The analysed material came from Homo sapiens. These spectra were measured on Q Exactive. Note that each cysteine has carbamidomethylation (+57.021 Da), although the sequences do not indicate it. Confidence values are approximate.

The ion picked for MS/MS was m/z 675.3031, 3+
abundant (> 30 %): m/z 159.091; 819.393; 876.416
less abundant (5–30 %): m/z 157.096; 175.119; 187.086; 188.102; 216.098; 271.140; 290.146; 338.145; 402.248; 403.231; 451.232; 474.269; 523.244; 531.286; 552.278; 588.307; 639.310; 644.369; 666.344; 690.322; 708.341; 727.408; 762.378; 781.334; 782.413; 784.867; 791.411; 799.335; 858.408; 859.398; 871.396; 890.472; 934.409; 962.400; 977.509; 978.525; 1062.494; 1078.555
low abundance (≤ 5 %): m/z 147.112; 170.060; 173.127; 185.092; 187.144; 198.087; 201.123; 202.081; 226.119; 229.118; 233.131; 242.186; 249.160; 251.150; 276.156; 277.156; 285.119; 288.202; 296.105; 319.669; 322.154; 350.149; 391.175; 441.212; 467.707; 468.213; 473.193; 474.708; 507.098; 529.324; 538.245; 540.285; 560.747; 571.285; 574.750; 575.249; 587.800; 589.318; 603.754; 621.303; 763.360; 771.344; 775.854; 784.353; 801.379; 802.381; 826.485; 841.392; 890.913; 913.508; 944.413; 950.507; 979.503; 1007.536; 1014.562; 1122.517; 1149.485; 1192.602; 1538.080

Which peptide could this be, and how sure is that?
AEHLTSCYWGGSSNALDR
How sure: confident

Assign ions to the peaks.
159.091 imm. W
876.416 y9
819.393 y8
175.119 y1
962.400 b8
1062.494 y10
799.335 b7
338.145 b3
762.378 y7
588.307 y5
552.278 b5
403.231 y3
451.232 b4
781.334 b7-H2O
474.269 y4
858.408 y9-H2O
859.398 y9-NH3
523.244 y10-NH3^2
934.409 a8
290.146 y2
639.310 b6
391.175 b7-H2O^2
621.303 b6-H2O
771.344 a7
571.285 y5-NH3
589.318 y5+i
251.150 int(HL)
201.123 int(LD-CO)
575.249 b9^2+i
229.118 int(LD)
350.149 int(YW)
322.154 int(YW-CO)
802.381 y8-NH3
202.081 int(SN)
801.379 y8-H2O
574.750 b9^2
226.119 b4^2

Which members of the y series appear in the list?
y1, y2, y3, y4, y5, y7, y8, y9 and y10.

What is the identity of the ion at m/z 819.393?
m/z 819.393 is assigned as y8, that is, the last 8 residues (GSSNALDR), charge 1+.

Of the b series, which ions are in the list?
b3, b4, b5, b6, b7, b8 and b9.